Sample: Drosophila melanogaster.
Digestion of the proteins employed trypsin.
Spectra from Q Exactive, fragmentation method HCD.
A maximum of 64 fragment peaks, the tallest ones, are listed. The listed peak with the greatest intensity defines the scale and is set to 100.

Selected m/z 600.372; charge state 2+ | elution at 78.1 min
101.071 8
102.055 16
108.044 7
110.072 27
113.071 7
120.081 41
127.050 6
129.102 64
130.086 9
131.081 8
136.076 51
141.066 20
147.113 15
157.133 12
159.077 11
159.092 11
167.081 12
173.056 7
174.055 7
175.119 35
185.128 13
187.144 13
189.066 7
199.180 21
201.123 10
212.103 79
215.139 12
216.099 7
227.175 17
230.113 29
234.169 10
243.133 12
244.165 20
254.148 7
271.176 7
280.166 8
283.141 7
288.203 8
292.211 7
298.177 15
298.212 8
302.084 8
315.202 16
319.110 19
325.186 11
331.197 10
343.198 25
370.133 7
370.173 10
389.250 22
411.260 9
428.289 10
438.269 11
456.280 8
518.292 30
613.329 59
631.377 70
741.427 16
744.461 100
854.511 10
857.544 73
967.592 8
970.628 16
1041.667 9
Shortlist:
  GTALLLLETLR (near certain, 99%)
Molecular formula: C54H98N14O16 | Bonds covered: 9 of 10 | Protein match: RINT1-like protein (Rint1, Q9VS46) | Location: 676-686 | Taxon: Drosophila melanogaster
Labelled peaks:
175.119 → y1 +R
288.203 → y2 +L
389.250 → y3 +T
518.292 → y4 +E
631.377 → y5 +L
744.461 → y6 +L
857.544 → y7 +L
970.628 → y8 +L
1041.667 → y9 +A
159.077 → b2 +GT
230.113 → b3 +A
343.198 → b4 +L
456.280 → b5 +L
271.176 → y2-NH3
141.066 → b2-H2O
212.103 → b3-H2O
325.186 → b4-H2O
438.269 → b5-H2O
131.081 → a2
315.202 → a4
428.289 → a5
157.133 → int. AL-CO
185.128 → int. AL
187.144 → int. TL-CO
199.180 → int. LL-CO
215.139 → int. TL
227.175 → int. LL
243.133 → int. LE
298.212 → int. ALL
102.055 → immonium E